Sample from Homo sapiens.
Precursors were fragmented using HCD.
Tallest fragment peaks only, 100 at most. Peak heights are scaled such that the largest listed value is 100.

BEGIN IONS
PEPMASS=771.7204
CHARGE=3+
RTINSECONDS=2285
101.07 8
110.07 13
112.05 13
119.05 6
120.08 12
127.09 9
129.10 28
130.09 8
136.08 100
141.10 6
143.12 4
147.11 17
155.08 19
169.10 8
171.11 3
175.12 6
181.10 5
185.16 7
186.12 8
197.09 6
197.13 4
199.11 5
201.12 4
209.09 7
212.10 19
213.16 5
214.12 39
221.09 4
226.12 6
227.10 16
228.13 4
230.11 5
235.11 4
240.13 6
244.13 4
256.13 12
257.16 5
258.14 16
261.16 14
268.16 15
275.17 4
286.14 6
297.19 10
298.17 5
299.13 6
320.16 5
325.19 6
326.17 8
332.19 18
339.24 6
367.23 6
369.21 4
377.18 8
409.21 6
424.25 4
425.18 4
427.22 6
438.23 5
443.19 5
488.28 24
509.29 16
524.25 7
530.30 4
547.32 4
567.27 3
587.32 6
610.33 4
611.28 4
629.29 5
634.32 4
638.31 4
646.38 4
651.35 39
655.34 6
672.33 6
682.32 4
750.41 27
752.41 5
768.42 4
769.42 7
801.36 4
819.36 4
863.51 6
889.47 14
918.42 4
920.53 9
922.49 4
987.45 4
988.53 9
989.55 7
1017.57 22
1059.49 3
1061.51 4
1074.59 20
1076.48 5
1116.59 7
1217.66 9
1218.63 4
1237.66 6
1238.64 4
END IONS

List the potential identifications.
VNYPNSGSVSAYGPGLVYGVANK, probability 0.99

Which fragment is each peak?
127.09 -> GP-CO internal; 129.10 -> y1-H2O; 130.09 -> y1-NH3; 136.08 -> imm(Y); 143.12 -> GL-CO internal; 147.11 -> y1; 155.08 -> GP internal; 171.11 -> GL internal; 185.16 -> LV-CO internal; 186.12 -> a2; 197.09 -> b2-NH3; 212.10 -> PN internal; 213.16 -> LV internal; 214.12 -> b2; 221.09 -> YG internal; 228.13 -> GVA internal; 235.11 -> AY internal; 240.13 -> VSA-H2O internal; 244.13 -> y2-NH3; 258.14 -> VSA internal; 261.16 -> y2; 268.16 -> PGL internal; 299.13 -> PNS internal; 320.16 -> VYG internal; 325.19 -> GPGL internal; 332.19 -> y3; 367.23 -> PGLV internal; 377.18 -> b3; 443.19 -> PNSGS internal; 488.28 -> y5; 509.29 -> y10^2; 530.30 -> PGLVY internal; 587.32 -> PGLVYG internal; 634.32 -> y6-NH3; 651.35 -> y6; 750.41 -> y7; 801.36 -> b8-H2O; 819.36 -> b8; 918.42 -> b9; 920.53 -> y9; 987.45 -> b10-H2O; 1017.57 -> y10; 1074.59 -> y11; 1237.66 -> y12

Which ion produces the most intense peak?
What appears at m/z 136.08 is imm(Y), namely the immonium ion of tyrosine.

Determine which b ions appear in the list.
b2, b3, b8 and b9.